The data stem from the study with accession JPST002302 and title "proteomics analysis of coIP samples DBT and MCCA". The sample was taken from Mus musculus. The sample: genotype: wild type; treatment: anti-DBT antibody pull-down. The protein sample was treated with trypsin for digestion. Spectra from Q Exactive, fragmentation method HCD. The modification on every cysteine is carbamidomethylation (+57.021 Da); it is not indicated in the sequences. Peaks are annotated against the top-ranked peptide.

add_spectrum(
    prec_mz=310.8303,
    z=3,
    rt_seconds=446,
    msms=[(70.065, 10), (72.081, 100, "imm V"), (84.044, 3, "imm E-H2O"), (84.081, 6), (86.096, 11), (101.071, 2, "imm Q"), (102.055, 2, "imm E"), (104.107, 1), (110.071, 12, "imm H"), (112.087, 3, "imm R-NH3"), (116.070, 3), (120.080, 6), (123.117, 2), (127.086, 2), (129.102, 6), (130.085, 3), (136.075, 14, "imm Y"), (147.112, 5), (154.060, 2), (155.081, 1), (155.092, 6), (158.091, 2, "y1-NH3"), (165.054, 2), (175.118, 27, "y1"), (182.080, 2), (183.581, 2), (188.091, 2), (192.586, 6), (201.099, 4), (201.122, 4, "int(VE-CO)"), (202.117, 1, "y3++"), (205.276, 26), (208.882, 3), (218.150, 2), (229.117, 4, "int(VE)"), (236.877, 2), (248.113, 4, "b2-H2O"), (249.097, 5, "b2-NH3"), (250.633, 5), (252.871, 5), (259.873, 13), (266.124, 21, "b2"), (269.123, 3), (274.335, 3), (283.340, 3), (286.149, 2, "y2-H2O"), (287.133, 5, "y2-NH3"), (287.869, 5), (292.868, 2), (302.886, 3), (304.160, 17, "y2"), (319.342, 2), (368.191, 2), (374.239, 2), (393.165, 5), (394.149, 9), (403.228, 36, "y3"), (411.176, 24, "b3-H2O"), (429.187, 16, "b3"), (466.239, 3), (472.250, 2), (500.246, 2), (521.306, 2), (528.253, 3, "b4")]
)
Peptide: HQYVVER
Match confidence: 90%
Could also be: -
PTMs: none
Cleavages seen: 5 of 6
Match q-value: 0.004
From protein: Titin (Ttn, A2ASS6)
Protein positions: 3200-3206
Protein's organism: Mus musculus
Precursor neutral mass: 929.469 Da